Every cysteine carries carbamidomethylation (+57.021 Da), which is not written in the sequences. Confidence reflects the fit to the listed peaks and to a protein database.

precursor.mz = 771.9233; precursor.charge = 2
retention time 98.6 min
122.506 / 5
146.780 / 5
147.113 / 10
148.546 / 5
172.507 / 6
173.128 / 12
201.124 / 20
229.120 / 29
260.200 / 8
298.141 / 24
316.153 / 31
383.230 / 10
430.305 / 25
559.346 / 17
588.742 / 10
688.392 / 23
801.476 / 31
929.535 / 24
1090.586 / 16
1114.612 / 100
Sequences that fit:
- LDSLGQQLEEGLLK, confident, 99%
Modified residues: none
Calculated monoisotopic mass: 1541.8301 Da
Precursor error: +1.3 ppm
Intensity explained: 83%
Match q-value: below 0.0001
From protein: Glutamate-1-semialdehyde 2,1-aminomutase 2 (hemL2, Q99T15)
Neutral mass: 1541.832 Da
Ion assignments: 147.113 y1, 201.124 a2, 229.120 b2, 260.200 y2, 298.141 b3-H2O, 316.153 b3, 430.305 y4, 559.346 y5, 688.392 y6, 801.476 y7, 929.535 y8, 1114.612 y10

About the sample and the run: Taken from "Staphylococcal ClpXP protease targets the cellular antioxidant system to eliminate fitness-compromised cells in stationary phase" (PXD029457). This sample is of Staphylococcus aureus origin. Proteins were subjected to digestion with trypsin. For these measurements the instrument was Orbitrap Fusion Lumos.